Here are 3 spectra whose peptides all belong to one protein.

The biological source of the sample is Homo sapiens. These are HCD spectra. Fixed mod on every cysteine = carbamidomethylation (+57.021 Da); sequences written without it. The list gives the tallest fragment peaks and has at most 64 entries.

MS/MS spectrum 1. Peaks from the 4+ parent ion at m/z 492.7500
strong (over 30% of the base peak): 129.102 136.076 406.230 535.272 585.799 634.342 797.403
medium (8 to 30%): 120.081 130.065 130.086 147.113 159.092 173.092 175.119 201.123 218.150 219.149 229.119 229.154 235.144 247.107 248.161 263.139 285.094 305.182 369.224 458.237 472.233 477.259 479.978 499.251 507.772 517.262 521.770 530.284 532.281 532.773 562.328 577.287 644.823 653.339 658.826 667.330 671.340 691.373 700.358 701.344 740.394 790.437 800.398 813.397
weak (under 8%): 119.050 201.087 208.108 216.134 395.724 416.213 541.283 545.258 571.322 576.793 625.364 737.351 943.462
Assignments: [(147.113, "y1 +K"), (218.150, "y2 +A"), (305.182, "y3 +S"), (406.230, "y4 +T"), (535.272, "y5 +E"), (634.342, "y6 +V"), (797.403, "y7 +Y"), (541.283, "y10^2 +GVQ"), (129.102, "y1-H2O"), (130.086, "y1-NH3"), (201.123, "y2-NH3"), (517.262, "y5-H2O"), (577.287, "b10-H2O^2"), (658.826, "b11-H2O^2"), (173.092, "int. AE-CO"), (201.087, "int. AE"), (216.134, "int. SK"), (229.119, "int. VE"), (235.144, "int. YV-CO"), (263.139, "int. YV"), (416.213, "int. SKAE"), (136.076, "immonium Y"), (159.092, "immonium W")]
Likeliest peptide: RSKAEEWGVQYVETSAK
Reliability: 0.99

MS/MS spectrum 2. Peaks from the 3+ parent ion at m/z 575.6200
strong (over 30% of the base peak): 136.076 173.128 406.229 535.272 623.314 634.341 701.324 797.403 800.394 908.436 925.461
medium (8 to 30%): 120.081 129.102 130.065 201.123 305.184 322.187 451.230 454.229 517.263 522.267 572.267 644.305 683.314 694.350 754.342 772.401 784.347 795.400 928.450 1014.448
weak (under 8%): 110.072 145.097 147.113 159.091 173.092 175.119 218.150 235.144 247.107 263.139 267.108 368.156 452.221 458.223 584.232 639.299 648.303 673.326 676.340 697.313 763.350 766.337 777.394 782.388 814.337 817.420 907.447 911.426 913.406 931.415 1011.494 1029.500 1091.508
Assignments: [(147.113, "y1 +K"), (218.150, "y2 +A"), (305.184, "y3 +S"), (406.229, "y4 +T"), (535.272, "y5 +E"), (634.341, "y6 +V"), (797.403, "y7 +Y"), (925.461, "y8 +Q"), (458.223, "b4"), (644.305, "b5 +W"), (701.324, "b6 +G"), (800.394, "b7 +V"), (928.450, "b8 +Q"), (1091.508, "b9 +Y"), (129.102, "y1-H2O"), (201.123, "y2-NH3"), (517.263, "y5-H2O"), (907.447, "y8-H2O"), (908.436, "y8-NH3"), (454.229, "y8-H2O^2"), (683.314, "b6-H2O"), (782.388, "b7-H2O"), (911.426, "b8-NH3"), (673.326, "a6"), (772.401, "a7"), (235.144, "int. YV-CO"), (263.139, "int. YV"), (136.076, "immonium Y"), (159.091, "immonium W")]
Likeliest peptide: KAEEWGVQYVETSAK
Reliability: 0.99
Probably mixed in: SITEHESFTATAEFR (3+, m/z 575.94): y1 175.119, y2 322.187, y3 451.230, y4 522.267, y5 623.314, y6 694.350, b6 697.313, b7 784.347, y7 795.400, b8 931.415, y9 1029.500

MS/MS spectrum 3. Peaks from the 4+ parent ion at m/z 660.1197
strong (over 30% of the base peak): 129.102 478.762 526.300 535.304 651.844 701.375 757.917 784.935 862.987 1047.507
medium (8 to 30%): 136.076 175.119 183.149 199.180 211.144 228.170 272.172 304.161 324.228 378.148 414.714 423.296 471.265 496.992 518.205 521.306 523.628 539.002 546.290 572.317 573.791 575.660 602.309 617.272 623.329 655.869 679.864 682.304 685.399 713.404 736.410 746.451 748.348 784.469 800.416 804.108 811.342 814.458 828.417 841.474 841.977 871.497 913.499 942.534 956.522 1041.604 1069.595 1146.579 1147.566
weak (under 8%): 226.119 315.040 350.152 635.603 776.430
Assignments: [(175.119, "y1 +R"), (304.161, "y2 +E"), (546.290, "y4 +LE"), (748.348, "y6 +SD"), (1047.507, "y9 +GNK"), (1146.579, "y10 +V"), (573.791, "y10^2"), (623.329, "y11^2 +V"), (679.864, "y12^2 +L"), (736.410, "y13^2 +L"), (784.935, "y14^2 +P"), (523.628, "y14^3"), (841.474, "y15^2 +I"), (713.404, "b6"), (828.417, "b7 +D"), (414.714, "b7^2"), (956.522, "b8 +K"), (478.762, "b8^2"), (1069.595, "b9 +I"), (535.304, "b9^2"), (746.451, "b13^2"), (776.430, "y14-NH3^2"), (526.300, "b9-H2O^2"), (685.399, "a6"), (1041.604, "a9"), (655.869, "prec-NH3^4"), (183.149, "int. IP-CO"), (211.144, "int. IP"), (228.170, "int. VK"), (324.228, "int. IPL"), (423.296, "int. PLLV"), (841.977, "y15^2+i")]
Likeliest peptide: RVKAEEDKIPLLVVGNKSDLEER
Reliability: 0.99

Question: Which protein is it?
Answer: Ras-related protein Ral-B (RALB, P11234).

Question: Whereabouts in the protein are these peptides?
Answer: RVKAEEDKIPLLVVGNKSDLEER (113-135), RSKAEEWGVQYVETSAK (144-160), KAEEWGVQYVETSAK (146-160).

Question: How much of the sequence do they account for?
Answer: Covered: 40 of 206 residues = 19%.